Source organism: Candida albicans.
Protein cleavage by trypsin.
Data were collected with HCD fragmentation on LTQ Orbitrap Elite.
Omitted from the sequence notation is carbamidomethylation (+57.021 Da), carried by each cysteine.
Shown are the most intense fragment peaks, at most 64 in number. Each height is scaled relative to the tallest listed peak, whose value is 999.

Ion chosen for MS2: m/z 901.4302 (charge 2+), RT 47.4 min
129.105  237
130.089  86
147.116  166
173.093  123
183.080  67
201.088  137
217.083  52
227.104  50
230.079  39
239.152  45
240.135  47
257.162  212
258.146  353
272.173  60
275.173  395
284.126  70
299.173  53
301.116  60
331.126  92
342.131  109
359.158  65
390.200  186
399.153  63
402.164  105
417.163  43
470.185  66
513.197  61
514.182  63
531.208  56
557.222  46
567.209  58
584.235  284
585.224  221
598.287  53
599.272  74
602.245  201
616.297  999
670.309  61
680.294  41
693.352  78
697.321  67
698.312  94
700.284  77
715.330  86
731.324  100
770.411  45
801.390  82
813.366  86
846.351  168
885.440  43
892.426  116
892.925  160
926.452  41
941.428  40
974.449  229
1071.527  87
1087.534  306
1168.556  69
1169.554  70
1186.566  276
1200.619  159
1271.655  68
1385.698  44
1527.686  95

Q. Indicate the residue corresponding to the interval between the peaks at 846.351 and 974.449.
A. For a gap of 128.098, the match is lysine (K), with residue mass 128.095.

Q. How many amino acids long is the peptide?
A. The peptide is 16 residues long.

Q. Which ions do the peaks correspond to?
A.
- 616.297: y5
- 275.173: y2
- 258.146: y2-NH3
- 1087.534: y9
- 584.235: b6-H2O
- 1186.566: b11
- 974.449: y8
- 585.224: b6-NH3
- 257.162: y2-H2O
- 602.245: b6
- 390.200: y3
- 846.351: y7
- 147.116: y1
- 892.925: precursor-NH3 2+
- 1200.619: y10
- 201.088: b2
- 173.093: a2
- 892.426: precursor-H2O 2+
- 342.131: int DPE
- 402.164: int ATDN
- 731.324: y6
- 1527.686: b14
- 331.126: int TDN
- 130.089: y1-NH3
- 715.330: b7
- 801.390: y14 2+
- 693.352: y12 2+
- 599.272: y5-NH3
- 284.126: b3-H2O
- 1169.554: b11-H2O isotope
- 1168.556: b11-H2O
- 1271.655: y11
- 697.321: b7-H2O
- 183.080: b2-H2O
- 359.158: int KDD
- 514.182: b5-NH3
- 399.153: b4-H2O
- 513.197: b5-H2O
- 301.116: int DNA
- 531.208: b5
- 299.173: int NAI
- 598.287: y5-H2O
- 217.083: int TD
- 227.104: int PE
- 1385.698: y12
- 417.163: b4
- 230.079: int DN

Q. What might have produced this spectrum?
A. EATDNAILKDDPEDQK
Confidence in the match: firm
Competing matches: n/a

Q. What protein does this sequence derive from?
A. MICOS complex subunit MIC19 (CAALFM_C100450CA, A0A1D8PC73), residues 68 to 83.

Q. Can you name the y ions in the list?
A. y1, y2, y3, y5, y6, y7, y8, y9, y10, y11, y12 and y14.

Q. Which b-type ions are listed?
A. b2, b4, b5, b6, b7, b11 and b14.